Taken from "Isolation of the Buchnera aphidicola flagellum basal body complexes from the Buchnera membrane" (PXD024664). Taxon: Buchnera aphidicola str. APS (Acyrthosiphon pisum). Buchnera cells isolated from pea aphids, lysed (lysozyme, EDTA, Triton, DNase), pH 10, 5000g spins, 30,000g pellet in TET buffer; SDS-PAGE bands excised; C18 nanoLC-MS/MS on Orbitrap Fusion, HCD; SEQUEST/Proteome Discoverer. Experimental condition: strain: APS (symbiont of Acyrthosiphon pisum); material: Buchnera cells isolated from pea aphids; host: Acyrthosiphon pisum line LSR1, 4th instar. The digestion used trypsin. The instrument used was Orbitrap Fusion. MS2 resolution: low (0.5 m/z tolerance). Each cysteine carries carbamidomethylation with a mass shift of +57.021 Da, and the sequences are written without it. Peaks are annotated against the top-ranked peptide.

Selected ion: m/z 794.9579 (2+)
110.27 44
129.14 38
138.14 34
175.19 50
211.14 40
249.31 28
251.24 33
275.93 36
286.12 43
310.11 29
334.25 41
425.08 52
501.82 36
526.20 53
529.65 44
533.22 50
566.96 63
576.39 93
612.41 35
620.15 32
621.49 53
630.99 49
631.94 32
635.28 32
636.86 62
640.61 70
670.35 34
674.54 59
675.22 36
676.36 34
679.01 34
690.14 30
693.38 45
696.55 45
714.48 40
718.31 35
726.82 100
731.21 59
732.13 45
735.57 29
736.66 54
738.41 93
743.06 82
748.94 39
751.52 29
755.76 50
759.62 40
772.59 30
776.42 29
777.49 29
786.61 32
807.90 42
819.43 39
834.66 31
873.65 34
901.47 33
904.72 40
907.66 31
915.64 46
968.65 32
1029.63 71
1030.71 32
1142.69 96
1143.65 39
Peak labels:
* 915.64 = y7
* 1029.63 = y8
* 1142.69 = y9
* 640.61 = y10^2
* 690.14 = y11^2
* 211.14 = b2
* 310.11 = b3
* 674.54 = b6
* 129.14 = y1-H2O
* 110.27 = imm(H)
* 1030.71 = y8 iso1
* 1143.65 = y9 iso1
Candidate peptides: {"IPVHINHINTFRK": "99%"}
PTMs: none; Molecular formula: C73H117N23O17; Calculated mass: 1587.8998 Da; Error: +0.9 ppm; Explained intensity: 21%; Cleavages seen: 5 of 12; Protein match: Flagellar M-ring protein (fliF, P57175); Measured neutral mass: 1587.901 Da; Order taken from the database: I1-P2, H7-K13